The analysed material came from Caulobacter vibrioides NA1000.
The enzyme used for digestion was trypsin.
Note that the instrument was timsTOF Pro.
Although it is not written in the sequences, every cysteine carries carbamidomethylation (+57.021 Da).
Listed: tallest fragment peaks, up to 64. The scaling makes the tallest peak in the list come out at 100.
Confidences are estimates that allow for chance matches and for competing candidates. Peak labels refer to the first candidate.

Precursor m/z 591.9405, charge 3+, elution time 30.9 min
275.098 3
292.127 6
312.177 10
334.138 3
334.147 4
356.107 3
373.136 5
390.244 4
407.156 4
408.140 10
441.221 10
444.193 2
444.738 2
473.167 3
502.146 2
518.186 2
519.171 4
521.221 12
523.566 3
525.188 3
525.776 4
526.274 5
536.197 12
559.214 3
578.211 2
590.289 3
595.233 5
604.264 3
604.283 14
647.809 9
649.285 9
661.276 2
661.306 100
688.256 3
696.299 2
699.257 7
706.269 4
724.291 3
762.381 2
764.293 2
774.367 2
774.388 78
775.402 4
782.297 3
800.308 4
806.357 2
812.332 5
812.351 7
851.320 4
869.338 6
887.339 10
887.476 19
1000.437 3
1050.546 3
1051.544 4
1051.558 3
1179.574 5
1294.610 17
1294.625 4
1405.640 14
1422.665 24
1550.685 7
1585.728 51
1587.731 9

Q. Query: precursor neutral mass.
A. The expression (m/z − 1.00728) × 3 evaluates to 1772.800 Da.

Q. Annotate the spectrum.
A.
- y2 +HR, 312.177
- y3 +E, 441.221
- y4 +Y, 604.283
- y5 +G, 661.306
- y6 +L, 774.388
- y7 +I, 887.476
- y8 +Y, 1050.546
- y8^2, 525.776
- y9 +E, 1179.574
- y9^2, 590.289
- y10 +D, 1294.610
- y10^2, 647.809
- y11 +Q, 1422.665
- y12 +Y, 1585.728
- b5, 595.233
- b6 +E, 724.291
- b7 +Y, 887.339
- b8 +I, 1000.437
- y11-17, 1405.640
- b3-18, 334.138
- b5-17, 578.211
- b6-18, 706.269
- b7-18, 869.338
- internal YQ, 292.127
- internal QDE, 373.136
- internal YQD, 407.156
- internal DEY, 408.140
- internal DEYI, 521.221
- internal YQDE, 536.197
- y8^2 isotope, 526.274
- y8 isotope, 1051.558

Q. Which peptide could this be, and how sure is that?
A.
#1 STYQDEYILGYEHR (prob. 99%)

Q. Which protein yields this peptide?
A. OAR protein (CCNA_00974, A0A0H3C6X0), residues 713 to 726.

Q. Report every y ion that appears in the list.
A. y2, y3, y4, y5, y6, y7, y8, y9, y10, y11 and y12.